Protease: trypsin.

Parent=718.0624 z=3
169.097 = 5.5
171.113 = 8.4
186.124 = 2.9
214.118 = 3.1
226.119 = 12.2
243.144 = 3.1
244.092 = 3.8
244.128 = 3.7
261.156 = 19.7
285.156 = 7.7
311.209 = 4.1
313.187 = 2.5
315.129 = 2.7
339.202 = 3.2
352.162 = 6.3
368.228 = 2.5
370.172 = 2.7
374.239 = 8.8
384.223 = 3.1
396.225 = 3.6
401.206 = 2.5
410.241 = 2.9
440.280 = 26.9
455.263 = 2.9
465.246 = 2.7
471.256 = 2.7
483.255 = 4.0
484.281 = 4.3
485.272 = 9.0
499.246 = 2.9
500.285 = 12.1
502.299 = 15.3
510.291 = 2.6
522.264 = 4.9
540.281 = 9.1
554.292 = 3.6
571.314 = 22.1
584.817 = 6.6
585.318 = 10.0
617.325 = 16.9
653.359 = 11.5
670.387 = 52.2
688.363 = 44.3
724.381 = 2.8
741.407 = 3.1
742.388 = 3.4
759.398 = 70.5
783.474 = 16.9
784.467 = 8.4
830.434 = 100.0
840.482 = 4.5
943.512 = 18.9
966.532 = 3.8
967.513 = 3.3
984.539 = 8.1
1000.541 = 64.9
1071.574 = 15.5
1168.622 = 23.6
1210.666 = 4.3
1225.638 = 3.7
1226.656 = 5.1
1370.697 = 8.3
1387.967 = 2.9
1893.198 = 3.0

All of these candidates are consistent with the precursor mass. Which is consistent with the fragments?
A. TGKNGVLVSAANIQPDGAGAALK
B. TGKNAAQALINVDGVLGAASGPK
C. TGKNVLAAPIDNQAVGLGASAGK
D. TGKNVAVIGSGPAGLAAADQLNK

Option D.

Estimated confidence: firm
Fragment matches: y2 261.156; y3 374.239; y4 502.299; y5 617.325; y6 688.363; y7 759.398; y8 830.434; y9 943.512; y10 1000.541; y11 1071.574; y12 1168.622; y12++ 584.817; y13 1225.638; b4 401.206; b5 500.285; b6 571.314; b7 670.387; b8 783.474; b9 840.482; b11 984.539; y2-NH3 244.128; y4-NH3 485.272; y4-NH3++ 243.144; b5-NH3 483.255; b6-NH3 554.292; b7-NH3 653.359; b10-H2O++ 455.263; b11-H2O 966.532; b11-NH3 967.513; internal PA 169.097; internal VA 171.113; internal GK 186.124; internal NV 214.118; internal GPA 226.119; internal DQ 244.092; internal NVA 285.156; internal AGLA 313.187; internal ADQ 315.129; internal PAGL 339.202; internal NVAV 384.223; internal PAGLA 410.241